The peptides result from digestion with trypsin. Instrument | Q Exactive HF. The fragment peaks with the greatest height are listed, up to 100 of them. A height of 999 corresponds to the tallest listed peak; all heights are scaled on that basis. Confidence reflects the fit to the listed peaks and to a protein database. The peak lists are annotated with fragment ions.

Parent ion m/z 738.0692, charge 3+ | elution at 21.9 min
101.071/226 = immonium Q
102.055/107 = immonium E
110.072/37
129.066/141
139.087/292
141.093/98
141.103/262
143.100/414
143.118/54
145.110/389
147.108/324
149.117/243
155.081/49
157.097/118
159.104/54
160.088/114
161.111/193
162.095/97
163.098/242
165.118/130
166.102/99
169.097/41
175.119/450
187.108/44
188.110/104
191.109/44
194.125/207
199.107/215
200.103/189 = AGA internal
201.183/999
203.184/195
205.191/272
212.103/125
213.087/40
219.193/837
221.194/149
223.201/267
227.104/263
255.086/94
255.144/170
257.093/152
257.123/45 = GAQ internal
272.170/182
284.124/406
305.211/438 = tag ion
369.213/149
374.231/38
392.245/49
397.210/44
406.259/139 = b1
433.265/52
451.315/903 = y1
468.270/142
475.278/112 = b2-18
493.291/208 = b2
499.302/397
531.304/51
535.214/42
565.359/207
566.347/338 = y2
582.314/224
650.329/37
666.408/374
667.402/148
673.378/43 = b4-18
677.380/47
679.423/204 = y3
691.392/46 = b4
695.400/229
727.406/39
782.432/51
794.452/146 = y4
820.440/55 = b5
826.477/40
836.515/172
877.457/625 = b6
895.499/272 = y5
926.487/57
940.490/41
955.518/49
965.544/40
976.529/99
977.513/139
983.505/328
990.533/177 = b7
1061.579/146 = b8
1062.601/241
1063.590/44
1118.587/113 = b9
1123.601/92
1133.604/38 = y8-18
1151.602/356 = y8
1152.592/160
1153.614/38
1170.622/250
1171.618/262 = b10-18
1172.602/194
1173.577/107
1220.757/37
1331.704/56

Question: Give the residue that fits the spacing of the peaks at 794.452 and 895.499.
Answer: The match is threonine (T): gap 101.047, residue mass 101.048.

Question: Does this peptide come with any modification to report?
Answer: Yes, modified as follows: an iTRAQ 8-plex tag on the N-terminus and an iTRAQ 8-plex tag on K16.

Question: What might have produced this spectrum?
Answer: [iTRAQ8plex]-TSPTEGLAGAQTDLDK[iTRAQ8plex], probability 99%